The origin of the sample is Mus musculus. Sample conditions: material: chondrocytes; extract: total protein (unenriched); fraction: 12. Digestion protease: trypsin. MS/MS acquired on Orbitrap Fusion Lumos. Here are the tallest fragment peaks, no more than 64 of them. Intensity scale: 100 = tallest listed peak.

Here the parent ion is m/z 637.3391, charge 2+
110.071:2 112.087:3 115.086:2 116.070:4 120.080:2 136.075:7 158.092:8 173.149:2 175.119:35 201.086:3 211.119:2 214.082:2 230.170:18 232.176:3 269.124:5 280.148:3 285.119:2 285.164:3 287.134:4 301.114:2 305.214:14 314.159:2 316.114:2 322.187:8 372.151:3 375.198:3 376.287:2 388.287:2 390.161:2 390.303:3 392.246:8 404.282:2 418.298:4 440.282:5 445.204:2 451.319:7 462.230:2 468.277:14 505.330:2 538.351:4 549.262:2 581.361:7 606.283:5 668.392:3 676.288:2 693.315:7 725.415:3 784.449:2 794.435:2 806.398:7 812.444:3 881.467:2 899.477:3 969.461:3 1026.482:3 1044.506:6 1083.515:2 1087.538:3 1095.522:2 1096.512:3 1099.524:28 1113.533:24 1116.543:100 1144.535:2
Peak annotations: y1 = 175.119; b1 = 468.277; intact tag = 305.214; y1-17 = 158.092; y8 = 806.398; b2 = 581.361; y7 = 693.315; Imm-Y = 136.075; a1 = 440.282; y6 = 606.283; y2-17 = 287.134; Imm-R-17 = 112.087; y3 = 375.198; b3 = 668.392; b5 = 812.444; b6 = 899.477; b4 = 725.415; y4 = 462.230; b5-18 = 794.435; y5 = 549.262; y7-17 = 676.288; b6-18 = 881.467; y4-17 = 445.204; a5 = 784.449
Possible sequences:
1) [+304.2071]-YISGSSAER 99%
Calculated mass: 1272.6635 Da | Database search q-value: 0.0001 | Source protein: Rhomboid domain-containing protein 2 (Rhbdd2, Q8VEK2) | Location: 231-239 | Residues the ladder does not order: A7-E8